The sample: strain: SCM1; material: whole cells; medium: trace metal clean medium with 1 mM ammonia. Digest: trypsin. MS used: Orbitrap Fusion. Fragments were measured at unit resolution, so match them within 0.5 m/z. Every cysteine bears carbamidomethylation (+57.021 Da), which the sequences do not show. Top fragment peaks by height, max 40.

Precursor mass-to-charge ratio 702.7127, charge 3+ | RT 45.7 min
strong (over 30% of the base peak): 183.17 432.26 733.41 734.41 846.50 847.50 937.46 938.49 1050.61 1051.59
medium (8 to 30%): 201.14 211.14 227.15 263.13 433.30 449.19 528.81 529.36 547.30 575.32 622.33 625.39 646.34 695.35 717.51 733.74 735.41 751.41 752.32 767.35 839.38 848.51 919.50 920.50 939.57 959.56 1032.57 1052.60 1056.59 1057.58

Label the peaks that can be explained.
432.26 -> y4, 1050.61 -> b9, 937.46 -> b8, 846.50 -> y8, 938.49 -> b8 iso1, 733.41 -> y7, 847.50 -> y8 iso1, 1051.59 -> b9 iso1, 433.30 -> y4 iso1, 919.50 -> b8-H2O, 1056.59 -> y10, 1057.58 -> y10 iso1, 622.33 -> b5, 646.34 -> y6, 959.56 -> y9, 528.81 -> y10(2+), 920.50 -> b8-H2O iso1, 717.51 -> b6-H2O, 547.30 -> y5, 1032.57 -> b9-H2O

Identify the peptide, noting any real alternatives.
  ELIHEISDIPILSVDPGMK (0.99)

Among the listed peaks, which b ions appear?
b5, b8 and b9.

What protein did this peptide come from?
UPF0284 protein Nmar_0322 (Nmar_0322, A9A434), residues 283 to 301.

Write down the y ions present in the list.
y4, y5, y6, y7, y8, y9 and y10.